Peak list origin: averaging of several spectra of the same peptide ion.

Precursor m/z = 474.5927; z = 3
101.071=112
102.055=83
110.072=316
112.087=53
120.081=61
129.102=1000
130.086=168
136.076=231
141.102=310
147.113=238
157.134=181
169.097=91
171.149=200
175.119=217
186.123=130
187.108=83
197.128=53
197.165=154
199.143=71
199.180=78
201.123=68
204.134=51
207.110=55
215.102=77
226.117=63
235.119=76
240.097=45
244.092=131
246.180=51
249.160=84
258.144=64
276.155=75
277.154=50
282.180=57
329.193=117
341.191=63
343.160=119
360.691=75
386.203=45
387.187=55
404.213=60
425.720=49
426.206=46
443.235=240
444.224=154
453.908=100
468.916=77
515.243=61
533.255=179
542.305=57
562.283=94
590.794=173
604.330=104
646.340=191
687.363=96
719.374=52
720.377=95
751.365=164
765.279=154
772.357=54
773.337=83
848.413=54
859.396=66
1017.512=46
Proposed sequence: (+57.02)-KIYADKLEQEK
Confidence: 55%
Alternatives: K(+57.02)IYADKLEQEK (40%)
Localization is not certain.
Protein: 2-oxoglutarate dehydrogenase E1 component (sucA, P0AFG3)
Taxon: Escherichia coli
Fragment assignments, taking the likeliest candidate: 147.113 y1 | 276.155 y2 | 404.213 y3 | 533.255 y4 | 646.340 y5 | 562.283 y9^2+ | 186.123 b1 | 129.102 y1-H2O | 130.086 y1-NH3 | 258.144 y2-H2O | 386.203 y3-H2O | 387.187 y3-NH3 | 515.243 y4-H2O | 282.180 b2-NH3 | 141.102 b2-H2O^2+ | 468.916 parent-NH3^3+ | 101.071 imm(Q) | 102.055 imm(E) | 136.076 imm(Y)

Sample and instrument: Sample: Escherichia coli. Precursor fragmentation: HCD.